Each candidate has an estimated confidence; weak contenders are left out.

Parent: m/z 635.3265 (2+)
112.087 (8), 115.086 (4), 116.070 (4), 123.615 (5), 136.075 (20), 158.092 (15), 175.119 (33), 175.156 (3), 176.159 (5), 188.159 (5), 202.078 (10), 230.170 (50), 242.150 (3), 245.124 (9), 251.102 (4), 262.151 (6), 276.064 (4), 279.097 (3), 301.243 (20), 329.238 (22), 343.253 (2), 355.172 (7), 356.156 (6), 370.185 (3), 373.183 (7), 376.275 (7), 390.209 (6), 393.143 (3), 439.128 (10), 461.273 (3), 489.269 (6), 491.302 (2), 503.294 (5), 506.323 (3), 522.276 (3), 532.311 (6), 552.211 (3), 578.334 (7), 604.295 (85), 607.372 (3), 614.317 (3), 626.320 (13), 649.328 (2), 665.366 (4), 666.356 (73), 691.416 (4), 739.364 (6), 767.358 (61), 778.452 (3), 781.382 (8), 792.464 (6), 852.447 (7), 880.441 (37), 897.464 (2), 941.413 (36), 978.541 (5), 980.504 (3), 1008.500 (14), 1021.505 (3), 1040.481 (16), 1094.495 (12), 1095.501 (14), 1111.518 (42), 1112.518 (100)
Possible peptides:
1) [TMT6plex]-VC[Carbamidomethyl]DYIQSR, probability 99%
PTMs: a TMT 6/10/11-plex tag on the N-terminus and carbamidomethylation on C2; Formula: C51[13C]4H89N14[15N]O17S; Calculated mass: 1268.6386 Da; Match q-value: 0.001; Neutral mass: 1268.638 Da
Fragment matches: y1 = 175.119, y2 = 262.151, y3 = 390.209, y4 = 503.294, y5 = 666.356, y6 = 781.382, y7 = 941.413, b1 = 329.238, b2 = 489.269, b3 = 604.295, b4 = 767.358, b5 = 880.441, b6 = 1008.500, y1-NH3 = 158.092, y2-NH3 = 245.124, y3-NH3 = 373.183, y5-NH3 = 649.328, a1 = 301.243, a2 = 461.273, a4 = 739.364, a5 = 852.447, a6 = 980.504, p-H2O++ = 626.320, IQ internal = 242.150, DY-CO internal = 251.102, C[Carbamidomethyl]D internal = 276.064, DY internal = 279.097, C[Carbamidomethyl]DY internal = 439.128, C[Carbamidomethyl]DYI internal = 552.211, immonium R-NH3 = 112.087, immonium Y = 136.075, cleaved tag = 230.170

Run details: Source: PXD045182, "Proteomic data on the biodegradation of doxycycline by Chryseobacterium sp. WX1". Taxonomy: Chryseobacterium sp. P567. Conditions of this sample: strain: WX1; material: cells; time: 24 h; medium: doxycycline degradation medium. The proteins were cleaved with trypsin. Instrument: Orbitrap Exploris 480; fragmentation: HCD.